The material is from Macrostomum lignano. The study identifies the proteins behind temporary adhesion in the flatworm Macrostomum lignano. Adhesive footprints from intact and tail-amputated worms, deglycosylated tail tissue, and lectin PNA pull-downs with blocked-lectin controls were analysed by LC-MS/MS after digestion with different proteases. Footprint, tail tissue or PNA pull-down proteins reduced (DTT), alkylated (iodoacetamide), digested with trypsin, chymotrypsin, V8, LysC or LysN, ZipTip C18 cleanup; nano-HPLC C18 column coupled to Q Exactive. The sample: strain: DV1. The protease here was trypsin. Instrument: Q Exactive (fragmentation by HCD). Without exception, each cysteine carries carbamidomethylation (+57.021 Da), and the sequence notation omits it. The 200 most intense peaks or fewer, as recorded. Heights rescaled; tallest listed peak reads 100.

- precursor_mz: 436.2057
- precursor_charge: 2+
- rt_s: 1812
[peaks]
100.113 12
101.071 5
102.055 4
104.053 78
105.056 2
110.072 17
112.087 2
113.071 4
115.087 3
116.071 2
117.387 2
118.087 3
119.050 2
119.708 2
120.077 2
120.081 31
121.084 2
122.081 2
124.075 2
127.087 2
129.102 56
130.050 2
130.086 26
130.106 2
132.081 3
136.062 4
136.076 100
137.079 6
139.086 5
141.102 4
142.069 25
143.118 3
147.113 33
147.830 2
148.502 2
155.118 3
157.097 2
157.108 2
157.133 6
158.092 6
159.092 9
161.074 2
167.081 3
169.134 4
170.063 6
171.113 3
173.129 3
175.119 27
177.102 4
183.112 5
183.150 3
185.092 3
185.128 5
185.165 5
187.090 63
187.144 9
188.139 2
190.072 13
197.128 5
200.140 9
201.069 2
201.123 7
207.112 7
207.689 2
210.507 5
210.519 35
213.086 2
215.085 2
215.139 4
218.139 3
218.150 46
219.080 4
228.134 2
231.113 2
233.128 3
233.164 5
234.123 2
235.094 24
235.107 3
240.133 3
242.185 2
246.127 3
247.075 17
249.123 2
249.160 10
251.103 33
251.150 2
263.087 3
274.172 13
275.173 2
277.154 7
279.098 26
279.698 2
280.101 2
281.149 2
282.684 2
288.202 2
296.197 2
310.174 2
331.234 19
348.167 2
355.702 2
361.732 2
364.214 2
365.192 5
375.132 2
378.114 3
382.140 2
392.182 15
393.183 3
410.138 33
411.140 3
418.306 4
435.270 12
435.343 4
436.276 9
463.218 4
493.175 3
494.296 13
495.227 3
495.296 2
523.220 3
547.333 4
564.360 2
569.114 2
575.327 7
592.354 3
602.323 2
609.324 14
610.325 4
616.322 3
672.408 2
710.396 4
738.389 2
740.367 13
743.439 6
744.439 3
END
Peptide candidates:
#1 MMDYLAK - 99%
PTMs: none | Formula: C38H62N8O11S2 | Calculated mass: 870.3979 Da | Share of listed intensity explained: 45% | Bond coverage: 6 of 6
Fragment ions:
136.076 → immonium Y
104.053 → immonium M
129.102 → y1-H2O
218.150 → y2
147.113 → y1
410.138 → MDY internal
130.086 → y1-NH3
235.094 → a2
331.234 → y3
392.182 → DYL internal
609.324 → y5
740.367 → y6
494.296 → y4
200.140 → y2-H2O
201.123 → y2-NH3
137.079 → immonium Y 13C
610.325 → y5 13C
463.218 → DYLA internal
523.220 → MDYL internal
378.114 → b3
393.183 → DYL internal 13C
411.140 → MDY internal 13C
263.087 → b2
105.056 → immonium M 13C
130.106 → y1-H2O 13C
495.296 → y4 13C